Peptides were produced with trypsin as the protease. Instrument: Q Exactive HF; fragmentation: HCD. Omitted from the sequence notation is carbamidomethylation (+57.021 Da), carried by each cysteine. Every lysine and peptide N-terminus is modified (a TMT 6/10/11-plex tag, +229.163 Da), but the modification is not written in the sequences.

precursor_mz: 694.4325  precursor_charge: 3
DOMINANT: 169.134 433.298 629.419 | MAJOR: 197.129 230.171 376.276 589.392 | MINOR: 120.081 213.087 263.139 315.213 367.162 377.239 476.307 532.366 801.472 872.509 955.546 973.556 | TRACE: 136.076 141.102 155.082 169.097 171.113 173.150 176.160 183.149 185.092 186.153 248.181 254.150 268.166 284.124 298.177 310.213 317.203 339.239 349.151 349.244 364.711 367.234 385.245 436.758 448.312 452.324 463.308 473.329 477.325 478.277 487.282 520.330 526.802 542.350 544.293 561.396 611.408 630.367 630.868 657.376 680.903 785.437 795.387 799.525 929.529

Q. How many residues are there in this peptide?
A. Residues: 16.

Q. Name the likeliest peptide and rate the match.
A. FVLPDATPVLGLPVGK [99%]

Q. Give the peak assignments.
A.
- int PV-CO, 169.134
- y4, 629.419
- y2, 433.298
- b3, 589.392
- intact tag, 230.171
- int PV, 197.129
- y1, 376.276
- b2, 476.307
- immonium F, 120.081
- b7-H2O, 955.546
- y3, 532.366
- b5, 801.472
- b1, 377.239
- int PD, 213.087
- b7, 973.556
- y4(2+), 315.213
- b6, 872.509
- int PVLG, 367.234
- int VLP, 310.213
- int PVG, 254.150
- y6, 799.525
- int PDA, 284.124
- a2, 448.312
- a1, 349.244
- int GLP, 268.166
- a3, 561.396
- y4-H2O, 611.408
- int TPV, 298.177
- int LG, 171.113
- int PD-CO, 185.092

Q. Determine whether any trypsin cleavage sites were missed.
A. No missed cleavages.